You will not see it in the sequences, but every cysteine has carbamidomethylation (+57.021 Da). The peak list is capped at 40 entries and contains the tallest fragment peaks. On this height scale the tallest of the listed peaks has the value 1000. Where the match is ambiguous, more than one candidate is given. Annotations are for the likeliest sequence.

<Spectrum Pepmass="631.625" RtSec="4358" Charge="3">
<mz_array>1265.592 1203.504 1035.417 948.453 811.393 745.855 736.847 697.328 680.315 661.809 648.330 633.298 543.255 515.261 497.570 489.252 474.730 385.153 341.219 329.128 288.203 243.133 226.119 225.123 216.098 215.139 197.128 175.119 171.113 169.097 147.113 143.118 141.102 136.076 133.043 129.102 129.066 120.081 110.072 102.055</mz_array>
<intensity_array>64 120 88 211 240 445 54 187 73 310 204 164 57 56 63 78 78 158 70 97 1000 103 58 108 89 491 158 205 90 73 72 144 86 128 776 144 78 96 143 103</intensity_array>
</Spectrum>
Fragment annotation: a1 (102.06), H immonium (110.07), internal AG (129.07), C(cam) immonium (133.04), Y immonium (136.08), internal PA-CO (141.10), internal PA (169.10), y1 (175.12), a2 (215.14), b2-H2O (225.12), internal PAG (226.12), b2 (243.13), y2 (288.20), internal CPA (329.13), b3-H2O (385.15), y8²⁺ (474.73), y14³⁺ (497.57), internal PAGPGY (543.26), y11²⁺ (633.30), y6 (648.33), y12²⁺ (661.81), y13²⁺ (697.33), y14-H2O²⁺ (736.85), y14²⁺ (745.86), y7 (811.39), y8 (948.45), y11 (1265.59)
Match: EICPAGPGYHYSASDLR
ID confidence: firm
Calculated monoisotopic mass: 1891.8523 Da
Intensity explained: 82%
Taxon: Mus musculus
Neutral mass: 1891.853 Da
Residues the ladder does not order: E1-I2, P7-Y9, S12-D15

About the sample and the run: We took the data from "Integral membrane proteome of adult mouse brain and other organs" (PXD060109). The sample under study is from Mus musculus. Sample details: genotype: wild type; material: bladder; extract: integral membrane fraction (carbonate-extracted); time: adult. The digesting enzyme was trypsin.